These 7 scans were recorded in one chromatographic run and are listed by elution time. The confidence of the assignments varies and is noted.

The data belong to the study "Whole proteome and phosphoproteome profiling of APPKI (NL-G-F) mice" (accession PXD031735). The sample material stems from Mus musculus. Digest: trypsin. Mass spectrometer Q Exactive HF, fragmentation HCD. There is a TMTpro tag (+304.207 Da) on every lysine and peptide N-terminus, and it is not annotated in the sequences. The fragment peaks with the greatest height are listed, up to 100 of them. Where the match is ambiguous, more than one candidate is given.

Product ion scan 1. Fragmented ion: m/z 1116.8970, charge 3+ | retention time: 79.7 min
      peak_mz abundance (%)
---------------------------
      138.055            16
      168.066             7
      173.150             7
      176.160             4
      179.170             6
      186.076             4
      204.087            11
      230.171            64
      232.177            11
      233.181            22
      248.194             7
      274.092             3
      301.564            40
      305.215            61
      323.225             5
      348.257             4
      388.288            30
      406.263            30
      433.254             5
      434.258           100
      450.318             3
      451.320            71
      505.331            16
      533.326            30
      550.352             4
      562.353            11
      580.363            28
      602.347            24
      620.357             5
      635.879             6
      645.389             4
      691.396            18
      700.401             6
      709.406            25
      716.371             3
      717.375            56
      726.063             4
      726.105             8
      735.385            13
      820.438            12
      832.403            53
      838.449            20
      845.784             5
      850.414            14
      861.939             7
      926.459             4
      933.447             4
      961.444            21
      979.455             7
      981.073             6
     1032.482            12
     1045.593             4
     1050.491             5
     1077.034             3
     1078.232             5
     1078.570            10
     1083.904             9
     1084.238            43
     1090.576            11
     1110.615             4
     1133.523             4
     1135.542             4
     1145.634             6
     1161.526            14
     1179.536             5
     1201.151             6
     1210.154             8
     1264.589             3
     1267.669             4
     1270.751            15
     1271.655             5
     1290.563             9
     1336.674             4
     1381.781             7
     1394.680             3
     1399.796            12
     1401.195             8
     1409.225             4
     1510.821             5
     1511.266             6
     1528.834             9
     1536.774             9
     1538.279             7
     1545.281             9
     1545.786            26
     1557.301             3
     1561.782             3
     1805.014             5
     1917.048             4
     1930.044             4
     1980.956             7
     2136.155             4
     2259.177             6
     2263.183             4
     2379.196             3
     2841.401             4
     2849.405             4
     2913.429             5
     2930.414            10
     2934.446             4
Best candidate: EVS[Phospho]DDEAEEKEEKEEEK 99%
Calculated mass: 3347.6651 Da; Mass error: +1.2 ppm
Assigned peaks: 451.320 (y1), 580.363 (y2), 709.406 (y3), 838.449 (y4), 1270.751 (y5), 635.879 (y5^2), 1399.796 (y6), 700.401 (y6^2), 1528.834 (y7), 981.073 (y8^2), 1045.593 (y9^2), 1145.634 (y11^2), 1210.154 (y12^2), 1267.669 (y13^2), 434.258 (b1), 533.326 (b2), 562.353 (y2-H2O), 691.396 (y3-H2O), 820.438 (y4-H2O), 1381.781 (y6-H2O), 1510.821 (y7-H2O), 1201.151 (y12-H2O^2), 1409.225 (y16-H3PO4^2), 602.347 (b3-H3PO4), 717.375 (b4-H3PO4), 832.403 (b5-H3PO4), 961.444 (b6-H3PO4), 1032.482 (b7-H3PO4), 1161.526 (b8-H3PO4), 1290.563 (b9-H3PO4), 861.939 (b10-H3PO4^2), 926.459 (b11-H3PO4^2), 1980.956 (b12-H3PO4), 1271.655 (b14-H3PO4^2), 406.263 (a1), 505.331 (a2), 1084.238 (precursor-H3PO4^3), 305.215 (cleaved tag)

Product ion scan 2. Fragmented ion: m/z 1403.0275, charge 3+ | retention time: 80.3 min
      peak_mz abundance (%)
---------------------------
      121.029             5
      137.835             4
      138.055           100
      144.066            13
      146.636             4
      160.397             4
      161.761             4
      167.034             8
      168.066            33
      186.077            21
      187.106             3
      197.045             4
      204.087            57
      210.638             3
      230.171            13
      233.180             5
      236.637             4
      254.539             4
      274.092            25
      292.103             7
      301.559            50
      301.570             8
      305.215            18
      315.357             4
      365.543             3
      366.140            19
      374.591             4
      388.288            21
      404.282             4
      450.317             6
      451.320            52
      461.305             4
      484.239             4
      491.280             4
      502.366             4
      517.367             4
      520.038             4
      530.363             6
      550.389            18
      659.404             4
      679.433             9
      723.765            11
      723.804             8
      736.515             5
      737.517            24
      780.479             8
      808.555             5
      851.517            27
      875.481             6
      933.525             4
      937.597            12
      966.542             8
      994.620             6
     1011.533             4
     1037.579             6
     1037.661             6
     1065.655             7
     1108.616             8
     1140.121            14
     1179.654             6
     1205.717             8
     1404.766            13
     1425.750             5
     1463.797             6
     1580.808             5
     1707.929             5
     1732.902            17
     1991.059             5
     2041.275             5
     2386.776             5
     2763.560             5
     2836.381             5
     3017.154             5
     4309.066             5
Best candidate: KAEGAGT[Phospho]EEEGT[Phospho]PKESEPQAAADATEVK 85%
Calculated mass: 4206.0765 Da; Mass error: -3.7 ppm
Assigned peaks: 451.320 (y1), 550.389 (y2), 679.433 (y3), 780.479 (y4), 851.517 (y5), 966.542 (y6), 1037.579 (y7), 1108.616 (y8), 1179.654 (y9), 1404.766 (y11), 1140.121 (y16^2), 737.517 (b1), 808.555 (b2), 937.597 (b3), 994.620 (b4), 1065.655 (b5), 1205.717 (b7-H3PO4), 1463.797 (b9-H3PO4), 1037.661 (a5), 659.404 (internal-PKE), 875.481 (internal-PKESE), 305.215 (cleaved tag)

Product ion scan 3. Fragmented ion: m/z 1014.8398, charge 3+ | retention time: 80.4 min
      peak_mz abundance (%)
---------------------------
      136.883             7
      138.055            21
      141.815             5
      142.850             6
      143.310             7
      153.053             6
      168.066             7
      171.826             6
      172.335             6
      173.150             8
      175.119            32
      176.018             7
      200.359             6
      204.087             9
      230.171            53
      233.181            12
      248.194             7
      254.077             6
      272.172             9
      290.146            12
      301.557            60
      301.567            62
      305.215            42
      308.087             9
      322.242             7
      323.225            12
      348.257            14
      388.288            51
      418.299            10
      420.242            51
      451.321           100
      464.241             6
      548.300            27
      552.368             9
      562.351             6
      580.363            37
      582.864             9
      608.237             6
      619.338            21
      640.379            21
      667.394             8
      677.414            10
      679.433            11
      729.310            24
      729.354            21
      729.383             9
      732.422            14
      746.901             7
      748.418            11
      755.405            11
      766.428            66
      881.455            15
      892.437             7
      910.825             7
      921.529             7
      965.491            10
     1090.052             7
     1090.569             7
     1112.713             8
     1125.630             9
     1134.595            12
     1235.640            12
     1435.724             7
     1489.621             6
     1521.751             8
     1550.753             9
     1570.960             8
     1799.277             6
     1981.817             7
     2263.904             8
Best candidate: DQALKDDDAETGLT[Phospho]DGEEK 85%; alternatively DQALKDDDAET[Phospho]GLTDGEEK 10%
Positional isomers that this scan does not fully resolve.
Calculated mass: 3041.4900 Da; Mass error: +2.5 ppm
Assigned peaks for the leading candidate: 451.321 (y1), 580.363 (y2), 766.428 (y4), 881.455 (y5), 420.242 (b1), 548.300 (b2), 619.338 (b3), 732.422 (b4), 582.864 (b5^2), 640.379 (b6^2), 755.405 (b8^2), 562.351 (y2-H2O), 748.418 (y4-H2O), 1134.595 (y8-H3PO4), 1235.640 (y9-H3PO4), 1435.724 (y11-H3PO4), 1550.753 (y12-H3PO4), 1090.052 (b15-H3PO4^2), 1521.751 (precursor^2), 305.215 (cleaved tag)

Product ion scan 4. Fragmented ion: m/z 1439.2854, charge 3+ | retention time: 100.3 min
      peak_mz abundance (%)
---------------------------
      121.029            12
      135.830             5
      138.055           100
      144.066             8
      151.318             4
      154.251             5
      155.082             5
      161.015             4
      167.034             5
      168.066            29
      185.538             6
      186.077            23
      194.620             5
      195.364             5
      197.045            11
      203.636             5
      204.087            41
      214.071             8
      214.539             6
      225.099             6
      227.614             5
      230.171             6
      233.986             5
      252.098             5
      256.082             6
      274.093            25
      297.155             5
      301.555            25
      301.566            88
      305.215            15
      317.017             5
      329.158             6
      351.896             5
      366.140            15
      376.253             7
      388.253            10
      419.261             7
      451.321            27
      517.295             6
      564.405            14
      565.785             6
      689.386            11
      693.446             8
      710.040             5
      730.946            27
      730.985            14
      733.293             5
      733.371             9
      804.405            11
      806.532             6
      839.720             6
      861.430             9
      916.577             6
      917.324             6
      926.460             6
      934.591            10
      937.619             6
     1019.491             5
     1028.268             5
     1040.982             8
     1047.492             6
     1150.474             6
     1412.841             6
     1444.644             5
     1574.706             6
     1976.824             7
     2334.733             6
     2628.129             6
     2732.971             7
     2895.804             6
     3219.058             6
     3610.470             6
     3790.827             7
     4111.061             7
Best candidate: M[Oxidation]ES[Phospho]EAGADDSAEEGDLLDDDDNEDRGDDQLELK 50%; alternatively M[Oxidation]ESEAGADDS[Phospho]AEEGDLLDDDDNEDRGDDQLELK 5%
Positional isomers that this scan does not fully resolve.
Assigned peaks for the leading candidate: 451.321 (y1), 564.405 (y2), 693.446 (y3), 806.532 (y4), 934.591 (y5), 689.386 (y9^2), 1040.982 (y15^2), 916.577 (y5-H2O), 517.295 (b2-CH4SO), 305.215 (cleaved tag)

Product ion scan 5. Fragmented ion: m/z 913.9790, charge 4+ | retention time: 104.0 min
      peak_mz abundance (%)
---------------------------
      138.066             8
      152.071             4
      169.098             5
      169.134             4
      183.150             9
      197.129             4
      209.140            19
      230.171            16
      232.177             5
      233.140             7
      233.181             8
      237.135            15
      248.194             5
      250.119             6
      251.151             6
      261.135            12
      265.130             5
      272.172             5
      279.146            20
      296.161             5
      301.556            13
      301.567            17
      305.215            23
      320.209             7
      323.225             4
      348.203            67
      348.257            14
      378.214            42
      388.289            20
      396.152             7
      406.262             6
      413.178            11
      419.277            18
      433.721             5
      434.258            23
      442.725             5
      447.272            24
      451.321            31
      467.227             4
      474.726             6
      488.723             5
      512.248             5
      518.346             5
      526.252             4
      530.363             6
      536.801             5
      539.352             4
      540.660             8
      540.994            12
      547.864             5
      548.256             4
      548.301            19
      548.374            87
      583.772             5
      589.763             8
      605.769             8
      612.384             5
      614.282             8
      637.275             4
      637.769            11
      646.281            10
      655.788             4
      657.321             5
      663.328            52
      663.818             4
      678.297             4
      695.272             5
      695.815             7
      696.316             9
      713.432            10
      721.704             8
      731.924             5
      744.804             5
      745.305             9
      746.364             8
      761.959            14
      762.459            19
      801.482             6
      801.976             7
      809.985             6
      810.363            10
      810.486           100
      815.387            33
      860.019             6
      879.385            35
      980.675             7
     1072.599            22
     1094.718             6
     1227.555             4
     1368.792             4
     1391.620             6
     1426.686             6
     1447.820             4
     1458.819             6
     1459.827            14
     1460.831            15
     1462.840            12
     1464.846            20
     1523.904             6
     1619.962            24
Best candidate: ENDM[Oxidation]S[Phospho]PSNNVVPIHVPPTTENKPK 98%
Calculated mass: 3651.8789 Da; Mass error: +2.2 ppm
Assigned peaks: 451.321 (y1), 548.374 (y2), 980.675 (y3), 1094.718 (y4), 547.864 (y4^2), 612.384 (y5^2), 713.432 (y7^2), 761.959 (y8^2), 1619.962 (y9), 810.486 (y9^2), 540.660 (y9^3), 860.019 (y10^2), 434.258 (b1), 548.301 (b2), 663.328 (b3), 810.363 (b4), 530.363 (y2-H2O), 539.352 (y4-NH3^2), 801.482 (y9-H2O^2), 801.976 (y9-NH3^2), 746.364 (b4-CH4SO), 879.385 (b5-H3PO4), 406.262 (a1), 296.161 (internal-PPT), 348.203 (internal-PIH), 413.178 (internal-PSNN), 447.272 (internal-VPIH), 512.248 (internal-PSNNV), 526.252 (internal-PPTTE), 305.215 (cleaved tag), 540.994 (y9^3+i), 762.459 (y8^2+i)

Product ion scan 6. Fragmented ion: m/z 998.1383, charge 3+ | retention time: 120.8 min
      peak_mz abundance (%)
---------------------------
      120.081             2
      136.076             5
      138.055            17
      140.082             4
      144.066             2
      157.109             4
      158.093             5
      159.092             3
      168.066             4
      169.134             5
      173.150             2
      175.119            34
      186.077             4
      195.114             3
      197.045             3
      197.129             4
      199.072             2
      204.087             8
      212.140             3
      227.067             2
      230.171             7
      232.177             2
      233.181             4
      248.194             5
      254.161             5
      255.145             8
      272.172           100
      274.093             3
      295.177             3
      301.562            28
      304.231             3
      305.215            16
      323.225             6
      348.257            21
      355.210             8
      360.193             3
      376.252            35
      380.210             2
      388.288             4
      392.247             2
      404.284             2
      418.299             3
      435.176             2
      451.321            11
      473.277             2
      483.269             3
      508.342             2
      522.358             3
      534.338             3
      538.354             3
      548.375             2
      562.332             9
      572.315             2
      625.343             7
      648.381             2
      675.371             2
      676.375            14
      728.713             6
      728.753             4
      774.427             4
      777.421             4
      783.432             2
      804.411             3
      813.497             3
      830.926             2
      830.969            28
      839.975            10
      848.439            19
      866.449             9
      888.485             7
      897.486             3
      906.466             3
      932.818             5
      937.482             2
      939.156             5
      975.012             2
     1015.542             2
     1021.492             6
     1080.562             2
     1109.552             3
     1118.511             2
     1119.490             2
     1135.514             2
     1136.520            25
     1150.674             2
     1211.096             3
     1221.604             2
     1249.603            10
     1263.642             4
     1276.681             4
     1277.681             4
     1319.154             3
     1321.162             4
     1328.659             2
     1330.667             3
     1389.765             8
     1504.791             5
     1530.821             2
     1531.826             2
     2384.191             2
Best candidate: AWNTEDDLPVY[Phospho]LARPGSAAQT[Phospho]PR 80%; alternatively AWNTEDDLPVYLARPGS[Phospho]AAQT[Phospho]PR 20%
Positional isomers that this scan does not fully resolve.
Assigned peaks for the leading candidate: 175.119 (y1), 272.172 (y2), 376.252 (b1), 562.332 (b2), 676.375 (b3), 777.421 (b4), 906.466 (b5), 1021.492 (b6), 1136.520 (b7), 1249.603 (b8), 157.109 (y1-H2O), 158.093 (y1-NH3), 254.161 (y2-H2O), 255.145 (y2-NH3), 355.210 (y3-H3PO4), 435.176 (y3-H2O), 483.269 (y4-H3PO4), 625.343 (y6-H3PO4), 866.449 (y9-H3PO4), 1118.511 (b7-H2O), 1119.490 (b7-NH3), 1328.659 (b9-H2O), 348.257 (a1), 534.338 (a2), 648.381 (a3), 1221.604 (a8), 169.134 (internal-PV-CO), 197.129 (internal-PV), 136.076 (Imm-Y), 159.092 (Imm-W), 305.215 (cleaved tag)

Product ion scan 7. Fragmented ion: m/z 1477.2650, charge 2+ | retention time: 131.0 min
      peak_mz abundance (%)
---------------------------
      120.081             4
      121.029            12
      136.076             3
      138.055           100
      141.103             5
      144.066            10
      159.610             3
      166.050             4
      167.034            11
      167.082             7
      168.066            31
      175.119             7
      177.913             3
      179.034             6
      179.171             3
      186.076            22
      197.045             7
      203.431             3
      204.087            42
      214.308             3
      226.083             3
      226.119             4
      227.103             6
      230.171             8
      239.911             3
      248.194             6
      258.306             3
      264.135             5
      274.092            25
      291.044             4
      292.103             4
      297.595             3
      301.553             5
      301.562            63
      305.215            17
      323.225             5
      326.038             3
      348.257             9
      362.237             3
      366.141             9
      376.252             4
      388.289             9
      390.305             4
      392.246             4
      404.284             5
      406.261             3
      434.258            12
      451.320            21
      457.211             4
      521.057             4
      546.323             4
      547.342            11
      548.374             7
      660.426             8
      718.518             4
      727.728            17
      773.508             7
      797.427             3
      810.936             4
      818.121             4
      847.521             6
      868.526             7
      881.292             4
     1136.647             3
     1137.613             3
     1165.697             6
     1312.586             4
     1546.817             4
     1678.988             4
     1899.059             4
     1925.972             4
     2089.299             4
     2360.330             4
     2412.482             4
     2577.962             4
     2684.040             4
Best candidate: ELILS[Phospho]SEPSPAVT[Phospho]PVTPTTLIAPR 35%; alternatively ELILSS[Phospho]EPSPAVT[Phospho]PVTPTTLIAPR 20%; alternatively ELILSSEPS[Phospho]PAVT[Phospho]PVTPTTLIAPR 15%; alternatively ELILS[Phospho]SEPS[Phospho]PAVTPVTPTTLIAPR 10%
Positional isomers that this scan does not fully resolve.
Assigned peaks for the leading candidate: 175.119 (y1), 868.526 (y8), 1165.697 (y11), 434.258 (b1), 547.342 (b2), 660.426 (b3), 773.508 (b4), 406.261 (a1), 305.215 (cleaved tag)